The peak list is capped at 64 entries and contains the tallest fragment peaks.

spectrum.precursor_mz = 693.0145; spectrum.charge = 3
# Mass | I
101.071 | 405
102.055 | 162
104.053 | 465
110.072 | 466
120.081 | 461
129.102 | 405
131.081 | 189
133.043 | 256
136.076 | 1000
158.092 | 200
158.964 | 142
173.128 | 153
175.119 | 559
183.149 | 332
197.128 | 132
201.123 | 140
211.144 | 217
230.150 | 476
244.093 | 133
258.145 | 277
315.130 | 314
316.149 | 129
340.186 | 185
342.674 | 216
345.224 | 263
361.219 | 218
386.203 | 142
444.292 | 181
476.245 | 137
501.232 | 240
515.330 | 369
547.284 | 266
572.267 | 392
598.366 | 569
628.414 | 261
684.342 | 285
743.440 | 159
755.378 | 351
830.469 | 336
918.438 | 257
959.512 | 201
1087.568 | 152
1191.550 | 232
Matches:
* [Carbamidomethyl]-TVQDALSSMQESDIAVVAR (0.70)
* another sequence or form (0.30)
Peaks accounted for:
- 101.071: immonium Q
- 102.055: immonium E
- 104.053: immonium M
- 131.081: a1
- 158.092: y1-NH3
- 175.119: y1
- 230.150: a2
- 258.145: b2
- 315.130: int(QDA)
- 316.149: int(SDI)
- 345.224: y3
- 386.203: b3
- 444.292: y4
- 501.232: b4
- 515.330: y5
- 572.267: b5
- 628.414: y6
- 743.440: y7
- 830.469: y8
- 959.512: y9
- 1087.568: y10

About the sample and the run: The material is from Rattus norvegicus. Recorded for this sample: method: nanoLC-MS/MS, data-dependent acquisition, label-free. Digestion protease: trypsin.